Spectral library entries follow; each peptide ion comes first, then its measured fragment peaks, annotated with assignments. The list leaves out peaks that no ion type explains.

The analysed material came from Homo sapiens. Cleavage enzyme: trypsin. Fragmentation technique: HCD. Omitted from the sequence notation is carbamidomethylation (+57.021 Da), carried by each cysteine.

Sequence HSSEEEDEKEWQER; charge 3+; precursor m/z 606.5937
1119.5166 11 y8,
1004.4631 7 y7,
943.3229 30 b8,
925.3170 16 b8-H2O,
875.4383 19 y6,
840.8522 83 y13++,
831.8367 9 y13-H2O++,
814.2827 56 b7,
797.3377 41 y12++,
796.2736 18 b7-H2O,
753.8225 9 y11++,
747.3414 89 y5,
729.3283 7 y5-H2O,
689.3080 10 y10++,
680.2892 9 y10-H2O++,
624.7789 13 y9++,
618.2987 64 y4,
600.7254 13 b10++,
600.5875 100 prec-H2O+++,
591.7289 11 b10-H2O++,
570.2106 11 b5,
560.2605 16 y8++,
502.7438 41 y7++,
493.7398 32 y7-H2O++,
441.1713 10 b4,
438.2217 20 y6++,
432.2214 25 y3,
304.1627 13 y2,
259.0915 10 internal EE,
258.1451 10 internal EK,
245.0767 22 internal ED,
241.0807 10 internal EE-H2O,
240.1338 29 internal EK-H2O,
227.0667 7 internal ED-H2O,
225.0983 41 b2,
217.0823 19 internal SE,
199.0699 8 internal SE-H2O,
175.1187 31 y1,
110.0715 97 imm(H),
102.0554 49 imm(E)
Certainty: 99%

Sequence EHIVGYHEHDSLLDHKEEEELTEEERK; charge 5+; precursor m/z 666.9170
951.4332 7 y23+++,
904.4832 15 y7,
836.3969 6 b7,
823.3904 21 b14++,
814.3767 17 b14-H2O++,
791.3868 67 y6,
789.3698 23 y19+++,
774.8796 23 y12++,
710.8259 18 y11++,
709.3333 5 b12++,
700.3333 7 b12-H2O++,
699.3458 7 b6,
690.3440 59 y5,
672.3305 5 y5-H2O,
664.1140 17 prec-NH3^5 13C3,
663.9123 58 prec-NH3^5 13C2,
663.7126 49 prec-NH3^5 13C,
663.5134 100 prec-NH3^5,
663.3142 62 prec-H2O^5,
641.3061 14 y26^5 13C,
641.1038 8 y26^5,
600.2665 7 b10-H2O++,
562.6034 42 y13+++,
561.3030 28 y4,
543.2941 5 y4-H2O,
518.2715 5 b5-H2O,
474.2232 4 y11+++,
461.2488 6 b4-H2O,
452.7375 6 y7++,
432.2552 8 y3,
396.1966 21 y6++,
387.1902 4 y6-H2O++,
380.1926 33 b3,
362.1808 28 b3-H2O,
358.1503 4 internal GYH,
345.6750 4 y5++,
336.6671 4 y5-H2O++,
303.2126 8 y2,
267.1081 67 b2,
259.0901 5 internal EE,
249.0980 66 b2-H2O,
239.1139 5 a2,
231.0986 7 internal TE
Certainty: 99%

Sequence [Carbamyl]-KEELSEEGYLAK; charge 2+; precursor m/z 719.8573
1267.6064 10 y11,
1138.5649 49 y10,
1120.5498 11 y10-H2O,
1009.5205 41 y9,
896.4353 100 y8,
809.4031 30 y7,
711.3425 2 prec-NH3++,
680.3625 27 y6,
662.3517 2 y6-H2O,
551.3192 26 y5,
526.2492 3 b4-NH3,
494.3001 8 y4,
459.2064 2 internal EELS,
430.1922 19 b3,
413.1655 64 b3-NH3,
350.1339 2 internal EGY,
346.1241 2 internal SEE,
331.2329 20 y3,
301.1501 15 b2,
284.1237 100 b2-NH3,
273.1550 10 a2,
259.0917 12 internal EE,
243.1336 6 internal EL,
241.0820 6 internal EE-H2O,
225.1239 2 internal EL-H2O,
221.0913 3 internal GY,
218.1499 32 y2,
217.0819 7 internal SE,
215.1382 10 internal EL-CO,
201.1228 7 y2-NH3,
199.0714 5 internal SE-H2O,
193.0968 3 internal GY-CO,
147.1130 19 y1,
144.1132 21 a1,
136.0758 13 imm(Y),
130.0866 11 y1-NH3,
129.1022 32 y1-H2O,
102.0552 16 imm(E)
Certainty: 90%
Alternative assignments: K[Carbamyl]EELSEEGYLAK - 10%